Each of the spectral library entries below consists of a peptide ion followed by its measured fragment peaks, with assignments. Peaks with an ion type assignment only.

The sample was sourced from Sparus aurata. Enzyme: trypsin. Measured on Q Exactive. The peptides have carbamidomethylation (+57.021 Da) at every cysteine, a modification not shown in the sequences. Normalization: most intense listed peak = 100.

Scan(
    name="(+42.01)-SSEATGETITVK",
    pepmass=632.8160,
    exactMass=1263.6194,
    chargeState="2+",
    m_z=np.array([102.055,129.102,147.113,197.128,199.071,215.139,217.082,288.119,328.113,346.124,347.228,417.162,747.424,848.468,919.505]),
    intensity=np.array([100,38,56,43,60,27,68,35,67,55,40,36,44,89,63]),
    ion=["a1+","y1-H2O+","y1+","int. TI-H2O","b2-H2O+","int. TI","b2+","int. SEA","b3-H2O+","b3+","y3+","b4+","y7+","y8+","y9+"]
)
Certainty: 99%